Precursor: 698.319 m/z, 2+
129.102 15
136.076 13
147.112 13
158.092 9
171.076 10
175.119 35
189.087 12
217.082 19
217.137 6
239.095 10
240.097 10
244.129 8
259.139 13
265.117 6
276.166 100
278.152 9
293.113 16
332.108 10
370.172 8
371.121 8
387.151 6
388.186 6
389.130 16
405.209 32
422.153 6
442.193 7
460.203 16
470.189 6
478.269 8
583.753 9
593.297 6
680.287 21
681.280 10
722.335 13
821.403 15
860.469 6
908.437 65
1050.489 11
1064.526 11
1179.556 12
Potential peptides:
- TDDGVSVEDTVMK | 99%
Formula: C56H94N14O25S
Theoretical neutral mass: 1394.6235 Da
Intensity explained: 41%
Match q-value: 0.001
Peptide ends: one end was not made by the enzyme
What each peak is:
129.102 15 y1-H2O
136.076 13 n/a
147.112 13 y1
158.092 9 n/a
171.076 10 n/a
175.119 35 n/a
189.087 12 a2
217.082 19 b2
217.137 6 n/a
239.095 10 n/a
240.097 10 n/a
244.129 8 internal GVS
259.139 13 n/a
265.117 6 n/a
276.166 100 n/a
278.152 9 y2
293.113 16 n/a
332.108 10 b3
370.172 8 n/a
371.121 8 b4-H2O
387.151 6 internal DDGV
388.186 6 n/a
389.130 16 b4
405.209 32 n/a
422.153 6 n/a
442.193 7 n/a
460.203 16 n/a
470.189 6 b5-H2O
478.269 8 y4
583.753 9 n/a
593.297 6 y5
680.287 21 n/a
681.280 10 n/a
722.335 13 y6
821.403 15 y7
860.469 6 n/a
908.437 65 y8
1050.489 11 n/a
1064.526 11 y10
1179.556 12 y11

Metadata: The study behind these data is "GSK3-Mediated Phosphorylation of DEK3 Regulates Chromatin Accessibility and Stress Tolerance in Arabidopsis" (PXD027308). The sample was taken from Arabidopsis thaliana. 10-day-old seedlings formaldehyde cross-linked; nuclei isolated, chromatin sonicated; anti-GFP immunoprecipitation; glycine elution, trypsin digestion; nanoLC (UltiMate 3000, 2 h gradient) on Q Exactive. Proteins were digested with trypsin. Peptides were fragmented with HCD and the spectra were recorded on Q Exactive.